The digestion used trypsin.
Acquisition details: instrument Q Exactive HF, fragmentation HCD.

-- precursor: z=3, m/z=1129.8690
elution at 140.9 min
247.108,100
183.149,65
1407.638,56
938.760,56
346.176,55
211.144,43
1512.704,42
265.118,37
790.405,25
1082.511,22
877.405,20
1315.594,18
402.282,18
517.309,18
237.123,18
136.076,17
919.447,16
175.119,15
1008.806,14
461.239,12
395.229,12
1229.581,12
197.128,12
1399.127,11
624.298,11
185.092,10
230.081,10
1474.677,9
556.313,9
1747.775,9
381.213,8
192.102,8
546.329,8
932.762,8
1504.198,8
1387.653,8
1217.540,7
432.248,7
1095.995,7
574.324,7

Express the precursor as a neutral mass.
Multiplying (m/z − 1.00728) by 3 gives a neutral mass of 3386.585 Da.

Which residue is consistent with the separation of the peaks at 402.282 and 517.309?
Gap: 115.027 | Match: aspartate (D) | Residue mass: 115.027

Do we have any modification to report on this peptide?
None.

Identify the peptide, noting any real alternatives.
YTVPLPSPVQDSENLSGESGTFYEGTDDKVR, probability 99%

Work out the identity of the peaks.
136.076 Imm-Y | 175.119 y1 | 183.149 PL-CO internal | 185.092 PS internal | 197.128 VP internal | 211.144 PL internal | 237.123 a2 | 247.108 b2-H2O | 265.118 b2 | 346.176 b3-H2O | 381.213 PSPV internal | 395.229 PLPS internal | 402.282 y3 | 461.239 b4 | 517.309 y4 | 546.329 a5 | 556.313 b5-H2O | 574.324 b5 | 624.298 PSPVQD internal | 790.405 y7 | 919.447 y8 | 1008.806 y28(3+) | 1082.511 y9 | 1095.995 y20(2+) | 1217.540 y22(2+) | 1229.581 y10 | 1315.594 y24(2+) | 1387.653 y12 | 1399.127 y26-NH3(2+) | 1407.638 y26(2+) | 1474.677 y13 | 1504.198 y28-NH3(2+) | 1512.704 y28(2+) | 1747.775 y16